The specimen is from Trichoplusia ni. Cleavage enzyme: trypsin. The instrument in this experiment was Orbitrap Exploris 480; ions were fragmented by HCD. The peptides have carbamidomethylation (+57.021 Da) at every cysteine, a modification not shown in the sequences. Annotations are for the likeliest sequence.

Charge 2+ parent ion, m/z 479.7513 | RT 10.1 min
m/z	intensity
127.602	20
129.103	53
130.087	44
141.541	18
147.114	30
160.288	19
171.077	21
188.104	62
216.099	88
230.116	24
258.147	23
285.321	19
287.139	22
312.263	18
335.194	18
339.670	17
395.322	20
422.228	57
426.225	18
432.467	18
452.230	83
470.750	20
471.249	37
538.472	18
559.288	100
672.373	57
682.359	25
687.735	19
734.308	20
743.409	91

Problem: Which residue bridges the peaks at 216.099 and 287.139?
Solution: The peaks are 71.040 apart, matching alanine (A) with residue mass 71.037.

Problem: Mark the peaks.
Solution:
ion	m/z
y1 +K	147.114
y3 +ST	335.194
y4 +S	422.228
y5 +H	559.288
y6 +I	672.373
y7 +A	743.409
b2 +NT	216.099
b3 +A	287.139
y1-H2O	129.103
y1-NH3	130.087
a2	188.104
p-H2O^2	470.750

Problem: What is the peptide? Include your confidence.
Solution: NTAIHSSTK, very strong, 99%

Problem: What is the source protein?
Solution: WD repeat-containing protein 82 (LOC113501566, A0A7E5WCY0), residues 77 to 85.

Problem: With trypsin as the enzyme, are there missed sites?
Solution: Missed cleavages: none.

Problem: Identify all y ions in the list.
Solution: y1, y3, y4, y5, y6 and y7.

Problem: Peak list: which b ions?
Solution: b2 and b3.